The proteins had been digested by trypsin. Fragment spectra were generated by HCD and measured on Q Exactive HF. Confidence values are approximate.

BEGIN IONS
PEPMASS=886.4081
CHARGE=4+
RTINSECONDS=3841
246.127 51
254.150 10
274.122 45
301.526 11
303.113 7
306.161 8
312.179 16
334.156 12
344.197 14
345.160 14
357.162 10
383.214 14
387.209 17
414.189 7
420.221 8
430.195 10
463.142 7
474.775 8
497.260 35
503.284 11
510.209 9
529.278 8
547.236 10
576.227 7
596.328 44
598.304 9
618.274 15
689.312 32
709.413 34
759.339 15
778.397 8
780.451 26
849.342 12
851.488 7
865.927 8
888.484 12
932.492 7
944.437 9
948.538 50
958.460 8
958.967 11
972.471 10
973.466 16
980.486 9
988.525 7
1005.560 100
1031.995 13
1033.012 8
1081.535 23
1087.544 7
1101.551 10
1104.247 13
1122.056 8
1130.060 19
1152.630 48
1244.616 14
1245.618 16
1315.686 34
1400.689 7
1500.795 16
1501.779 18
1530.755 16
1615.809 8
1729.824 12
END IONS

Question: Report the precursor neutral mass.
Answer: It comes to 3541.603 Da, via (m/z − 1.00728) × 4.

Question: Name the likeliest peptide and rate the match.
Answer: C(cam)ILC(cam)AAC(cam)TSSC(cam)PVFWNDGQYFGPAAIVNAHR [0.99]

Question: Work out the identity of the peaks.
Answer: 246.127: a2+; 274.122: b2+; 303.113: int C(cam)AA; 306.161: int FW-CO; 312.179: y2+; 334.156: int FW; 344.197: int PVF; 345.160: int LC(cam)A; 357.162: int C(cam)PV; 383.214: y3+; 387.209: b3+; 463.142: int C(cam)AAC(cam); 474.775: y9++; 497.260: y4+; 503.284: y10++; 547.236: b4+; 596.328: y5+; 618.274: b5+; 689.312: b6+; 709.413: y6+; 780.451: y7+; 849.342: b7+; 851.488: y8+; 948.538: y9+; 958.460: y17++; 958.967: y17++ 13C; 988.525: y10-NH3+; 1005.560: y10+; 1031.995: y18++; 1081.535: y19++; 1130.060: y20++; 1152.630: y11+; 1315.686: y12+; 1615.809: y15+; 1729.824: y16+